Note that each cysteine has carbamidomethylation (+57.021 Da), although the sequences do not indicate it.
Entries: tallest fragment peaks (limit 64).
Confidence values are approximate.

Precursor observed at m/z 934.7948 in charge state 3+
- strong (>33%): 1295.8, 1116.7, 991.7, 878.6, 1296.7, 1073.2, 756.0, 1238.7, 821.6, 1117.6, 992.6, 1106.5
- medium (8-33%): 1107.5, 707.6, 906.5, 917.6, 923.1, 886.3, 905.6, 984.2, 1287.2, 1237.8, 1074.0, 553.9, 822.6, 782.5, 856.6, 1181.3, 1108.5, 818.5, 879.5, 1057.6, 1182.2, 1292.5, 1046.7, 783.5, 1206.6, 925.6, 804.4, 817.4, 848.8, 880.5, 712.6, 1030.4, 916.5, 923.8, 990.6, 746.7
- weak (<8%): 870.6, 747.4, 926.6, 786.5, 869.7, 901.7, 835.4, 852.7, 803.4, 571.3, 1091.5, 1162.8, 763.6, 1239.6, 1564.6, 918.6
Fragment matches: y10^2 at 553.9, b5 at 571.3, y13^2 at 707.6, y14^2 at 756.0, b7-H2O at 803.4, b7-NH3 at 804.4, y15^2 at 821.6, b15^2 at 848.8, y16-H2O^2 at 869.7, y16^2 at 878.6, a8 at 906.5, b8-H2O at 916.5, y18^2 at 991.7, b9-NH3 at 1030.4, y19^2 at 1073.2, y10 at 1106.5, y10 iso1 at 1107.5, y20^2 at 1116.7, y21^2 at 1181.3, b11 at 1292.5, y23^2 at 1295.8
Rank 1: VLDNESYLLNMPHGLPSFETIEAGR
Estimated confidence: 90%
Next best: -
Formula: C124H192N32O40S
Mass error: -2.4 ppm
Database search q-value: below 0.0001

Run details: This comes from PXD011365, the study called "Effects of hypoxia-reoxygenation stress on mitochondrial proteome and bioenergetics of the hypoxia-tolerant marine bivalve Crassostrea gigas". Sample: Magallana gigas. Recorded for this sample: material: gill mitochondria; extract: phosphoprotein-enriched mitochondrial proteins. The digesting enzyme was trypsin. Fragment m/z values are accurate only to about 0.5.